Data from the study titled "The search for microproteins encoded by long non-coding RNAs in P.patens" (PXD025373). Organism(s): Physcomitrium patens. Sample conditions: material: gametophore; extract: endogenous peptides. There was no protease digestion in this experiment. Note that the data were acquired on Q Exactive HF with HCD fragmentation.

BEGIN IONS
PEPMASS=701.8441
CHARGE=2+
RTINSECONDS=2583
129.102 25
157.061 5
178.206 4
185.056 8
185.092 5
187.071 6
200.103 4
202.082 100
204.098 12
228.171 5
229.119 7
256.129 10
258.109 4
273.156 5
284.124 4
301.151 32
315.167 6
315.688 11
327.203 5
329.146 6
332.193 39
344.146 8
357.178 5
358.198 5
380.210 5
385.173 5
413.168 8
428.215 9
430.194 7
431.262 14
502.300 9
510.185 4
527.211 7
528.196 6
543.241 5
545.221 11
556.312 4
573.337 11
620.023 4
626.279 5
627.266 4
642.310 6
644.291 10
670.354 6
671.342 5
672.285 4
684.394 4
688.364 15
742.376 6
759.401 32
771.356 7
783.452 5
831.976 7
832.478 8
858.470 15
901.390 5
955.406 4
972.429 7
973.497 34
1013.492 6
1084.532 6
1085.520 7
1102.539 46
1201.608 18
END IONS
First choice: SNVEDVADAAVKNA
Est. probability: 0.99
Alternative assignments: none in contention
Molecular formula: C57H95N17O24
Calculated monoisotopic mass: 1401.6736 Da
Precursor mass error: +0.0 ppm
Matched intensity: 78%
Bond coverage: 11 of 13
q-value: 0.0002
Protein match: Uncharacterized protein (LOC112272658, A0A2K1IX92)
Precursor neutral mass: 1401.674 Da
Interpreted peaks: [(202.082, "b2"), (1102.539, "y11"), (332.193, "y3"), (973.497, "y10"), (759.401, "y8"), (301.151, "b3"), (1201.608, "y12"), (858.470, "y9"), (688.364, "y7"), (431.262, "y4"), (204.098, "y2"), (573.337, "y6"), (545.221, "b5"), (644.291, "b6"), (502.300, "y5"), (344.146, "internal VED"), (413.168, "b4-NH3"), (185.056, "b2-NH3"), (430.194, "b4"), (1085.520, "y11-NH3"), (972.429, "b10"), (229.119, "internal VE"), (527.211, "b5-H2O"), (329.146, "internal ADAA"), (1084.532, "y11-H2O"), (187.071, "y2-NH3"), (742.376, "y8-NH3"), (670.354, "y7-H2O"), (315.167, "y3-NH3"), (528.196, "b5-NH3"), (228.171, "internal VK"), (357.178, "internal VADA"), (901.390, "b9"), (626.279, "b6-H2O"), (273.156, "a3"), (671.342, "y7-NH3"), (627.266, "b6-NH3"), (284.124, "b3-NH3"), (556.312, "y6-NH3"), (955.406, "b10-NH3"), (258.109, "internal ADA")]